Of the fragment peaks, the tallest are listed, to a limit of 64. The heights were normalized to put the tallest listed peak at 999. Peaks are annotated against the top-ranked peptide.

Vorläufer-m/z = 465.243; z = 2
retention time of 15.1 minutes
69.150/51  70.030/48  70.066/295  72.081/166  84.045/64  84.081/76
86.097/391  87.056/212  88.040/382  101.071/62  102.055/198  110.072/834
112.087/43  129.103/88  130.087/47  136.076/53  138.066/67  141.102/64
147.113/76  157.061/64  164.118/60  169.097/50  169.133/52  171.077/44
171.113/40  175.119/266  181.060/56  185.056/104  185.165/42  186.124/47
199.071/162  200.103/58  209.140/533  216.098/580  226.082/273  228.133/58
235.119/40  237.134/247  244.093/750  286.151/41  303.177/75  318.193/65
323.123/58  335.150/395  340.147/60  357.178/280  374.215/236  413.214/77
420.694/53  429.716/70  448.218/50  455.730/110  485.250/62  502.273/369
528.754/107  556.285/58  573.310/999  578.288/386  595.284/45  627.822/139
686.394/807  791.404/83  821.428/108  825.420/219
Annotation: 175.12 -> y1+ +R | 303.18 -> y2+ +Q | 374.22 -> y3+ +A | 502.27 -> y4+ +Q | 573.31 -> y5+ +A | 686.39 -> y6+ +L | 244.09 -> b2+ +NE | 357.18 -> b3+ +L | 286.15 -> y2-NH3+ | 485.25 -> y4-NH3+ | 556.29 -> y5-NH3+ | 226.08 -> b2-H2O+ | 340.15 -> b3-NH3+ | 87.06 -> a1+ | 216.10 -> a2+ | 200.10 -> internal AQ | 84.05 -> imm. E-H2O | 86.10 -> imm. L/I | 101.07 -> imm. Q | 102.06 -> imm. E | 112.09 -> imm. R-NH3
Peptide candidates:
1) NELAQAQR - medium, 65%
2) DQIAQAQR - very low, 35%
Different peptides fit this precursor.
Measured neutral mass: 928.471 Da

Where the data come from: Organism: Methylocystis hydrogenophila. Sample details: strain: SC2; material: cells. Enzyme used for proteolysis: trypsin. MS used: Q Exactive.